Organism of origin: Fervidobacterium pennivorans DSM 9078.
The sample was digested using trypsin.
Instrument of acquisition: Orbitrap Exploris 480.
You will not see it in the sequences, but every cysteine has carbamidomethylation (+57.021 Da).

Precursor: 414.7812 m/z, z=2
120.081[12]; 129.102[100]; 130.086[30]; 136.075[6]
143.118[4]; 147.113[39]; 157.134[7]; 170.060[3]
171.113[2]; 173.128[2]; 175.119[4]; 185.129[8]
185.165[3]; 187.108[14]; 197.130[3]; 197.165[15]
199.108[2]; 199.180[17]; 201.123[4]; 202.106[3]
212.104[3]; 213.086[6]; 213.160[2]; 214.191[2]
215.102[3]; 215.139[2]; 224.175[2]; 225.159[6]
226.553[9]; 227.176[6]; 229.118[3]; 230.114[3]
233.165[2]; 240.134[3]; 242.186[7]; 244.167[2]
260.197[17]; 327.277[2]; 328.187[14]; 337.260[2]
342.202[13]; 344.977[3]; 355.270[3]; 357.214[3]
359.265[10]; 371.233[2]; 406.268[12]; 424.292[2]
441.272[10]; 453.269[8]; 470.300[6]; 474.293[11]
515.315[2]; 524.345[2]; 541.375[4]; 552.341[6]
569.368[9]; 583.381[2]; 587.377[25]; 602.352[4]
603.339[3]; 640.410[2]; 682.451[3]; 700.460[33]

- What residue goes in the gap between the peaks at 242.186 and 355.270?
  With a residue mass of 113.084, leucine or isoleucine (L/I) matches the gap of 113.084.

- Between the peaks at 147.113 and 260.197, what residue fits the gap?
  The gap equals 113.084 and corresponds to leucine or isoleucine (L/I), which has a residue mass of 113.084.

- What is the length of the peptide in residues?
  7 residues in total.

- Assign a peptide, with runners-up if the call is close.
  KLIDVLK (confidence 99%)

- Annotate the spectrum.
  129.10 is y1-H2O, 130.09 is y1-NH3, 147.11 is y1, 185.17 is int(VL-CO), 187.11 is int(DV-CO), 199.18 is int(LI-CO), 201.12 is int(ID-CO), 213.16 is int(VL), 214.19 is a2, 215.10 is int(DV), 224.18 is b2-H2O, 225.16 is b2-NH3, 227.18 is int(LI), 229.12 is int(ID), 242.19 is b2, 260.20 is y2, 327.28 is a3, 328.19 is int(IDV), 337.26 is b3-H2O, 342.20 is int(LID), 355.27 is b3, 359.27 is y3, 406.27 is p-NH3++, 441.27 is int(LIDV), 453.27 is b4-NH3, 470.30 is b4, 474.29 is y4, 541.38 is a5, 552.34 is b5-NH3, 569.37 is b5, 587.38 is y5, 682.45 is b6, 700.46 is y6

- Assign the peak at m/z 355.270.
  m/z 355.270 is identified as b3, representing the first 3 residues (KLI), charge 1+.

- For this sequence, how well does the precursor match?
  theoretical_mz=414.7813; error=-0.2 ppm.

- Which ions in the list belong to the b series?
  b2, b3, b4, b5 and b6.